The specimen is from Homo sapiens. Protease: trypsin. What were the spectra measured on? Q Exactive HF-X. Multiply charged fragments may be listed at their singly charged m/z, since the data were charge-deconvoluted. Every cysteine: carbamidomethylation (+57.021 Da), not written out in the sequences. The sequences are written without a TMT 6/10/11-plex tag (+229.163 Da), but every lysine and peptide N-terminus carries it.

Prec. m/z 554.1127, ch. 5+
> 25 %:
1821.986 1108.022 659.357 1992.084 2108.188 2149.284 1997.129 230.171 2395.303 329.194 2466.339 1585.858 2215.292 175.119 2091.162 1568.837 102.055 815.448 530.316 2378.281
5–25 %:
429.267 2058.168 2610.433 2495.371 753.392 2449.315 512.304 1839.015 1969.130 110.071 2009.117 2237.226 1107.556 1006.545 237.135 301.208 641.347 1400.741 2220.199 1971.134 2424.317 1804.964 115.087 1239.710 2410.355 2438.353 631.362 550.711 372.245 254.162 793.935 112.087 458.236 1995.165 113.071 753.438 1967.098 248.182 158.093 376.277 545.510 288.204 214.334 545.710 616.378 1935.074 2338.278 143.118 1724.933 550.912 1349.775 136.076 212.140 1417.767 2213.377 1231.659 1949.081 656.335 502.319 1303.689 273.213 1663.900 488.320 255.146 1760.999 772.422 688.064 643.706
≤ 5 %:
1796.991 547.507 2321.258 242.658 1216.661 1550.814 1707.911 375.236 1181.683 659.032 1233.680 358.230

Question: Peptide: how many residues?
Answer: Residues: 25.

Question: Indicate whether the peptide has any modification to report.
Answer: The answer is no.

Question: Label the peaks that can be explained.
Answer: {"175.119": "y(1) +R", "329.194": "y(3) +GP", "458.236": "y(4) +E", "656.335": "y(6) +PT", "753.392": "y(7) +P", "1006.545": "y(9) +PR", "1233.680": "y(11) +AR", "1417.767": "y(13) +PS", "1585.858": "y(15) +PA", "1839.015": "y(17) +PR", "2009.117": "y(19) +GL", "2108.188": "y(20) +V", "2237.226": "y(21) +E", "2338.278": "y(22) +T", "2395.303": "y(23) +G", "2466.339": "y(24) +A", "301.208": "b(1) +A", "372.245": "b(2) +A", "429.267": "b(3) +G", "530.316": "b(4) +T", "659.357": "b(5) +E", "815.448": "b(7) +VG", "1181.683": "b(10) +LPR", "1349.775": "b(12) +PA", "1760.999": "b(16)", "2438.353": "b(22)", "2495.371": "b(23) +G", "158.093": "y(1)-NH3", "254.162": "y(2)-H2O", "255.146": "y(2)-NH3", "1216.661": "y(11)-NH3", "1303.689": "y(12)-NH3", "1400.741": "y(13)-NH3", "1568.837": "y(15)-NH3", "1724.933": "y(16)-NH3", "1821.986": "y(17)-NH3", "1935.074": "y(18)-NH3", "1992.084": "y(19)-NH3", "2091.162": "y(20)-NH3", "2220.199": "y(21)-NH3", "2321.258": "y(22)-NH3", "2378.281": "y(23)-NH3", "2449.315": "y(24)-NH3", "512.304": "b(4)-H2O", "641.347": "b(5)-H2O", "631.362": "b(11)-NH3++", "1997.129": "b(18)-NH3", "273.213": "a(1)", "502.319": "a(4)", "2410.355": "a(22)", "550.711": "p-NH3^5", "102.055": "Imm-E", "112.087": "Imm-R-NH3", "230.171": "tag ion", "550.912": "p-NH3^5 isotope"}

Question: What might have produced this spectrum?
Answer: AAGTEVGLPRPAPSARPRPPTEGPR
Confidence: 0.99
Not ruled out: none

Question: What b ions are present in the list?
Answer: b1, b2, b3, b4, b5, b7, b10, b12, b16, b22 and b23.

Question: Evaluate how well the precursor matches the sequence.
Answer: Calculated m/z: 554.1123; error: +0.7 ppm.

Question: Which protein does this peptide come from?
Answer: Proline-rich protein 36 (PRR36, Q9H6K5), residues 182 to 206.

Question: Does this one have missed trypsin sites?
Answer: It has none.